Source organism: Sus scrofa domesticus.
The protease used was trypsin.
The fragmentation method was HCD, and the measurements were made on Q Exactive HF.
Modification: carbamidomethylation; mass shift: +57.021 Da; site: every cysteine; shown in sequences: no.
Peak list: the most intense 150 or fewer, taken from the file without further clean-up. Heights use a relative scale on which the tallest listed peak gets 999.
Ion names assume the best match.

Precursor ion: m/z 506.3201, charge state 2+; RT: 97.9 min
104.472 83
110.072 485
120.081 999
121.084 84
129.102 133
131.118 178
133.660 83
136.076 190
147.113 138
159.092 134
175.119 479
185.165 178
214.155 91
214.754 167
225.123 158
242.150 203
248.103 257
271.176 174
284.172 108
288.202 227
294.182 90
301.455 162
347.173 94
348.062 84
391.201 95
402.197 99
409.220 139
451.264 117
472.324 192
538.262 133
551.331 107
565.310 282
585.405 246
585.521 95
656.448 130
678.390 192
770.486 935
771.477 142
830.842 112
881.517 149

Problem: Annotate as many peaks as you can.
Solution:
- 175.119: y1
- 214.155: a2
- 225.123: b2-NH3
- 242.150: b2
- 271.176: y2-NH3
- 288.202: y2
- 409.220: b4-H2O
- 472.324: y4
- 585.405: y5
- 656.448: y6
- 770.486: y7
- 881.517: y8-NH3

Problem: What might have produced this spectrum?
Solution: LQNALALLR, secure, 99%

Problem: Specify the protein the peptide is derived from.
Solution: Peroxisomal bifunctional enzyme (EHHADH, A0A4X1UJ95), residues 7 to 15.

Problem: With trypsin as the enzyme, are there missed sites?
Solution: None.

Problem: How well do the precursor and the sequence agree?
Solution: The calculated m/z equals 506.3191; accordingly, the error equals +2.0 ppm.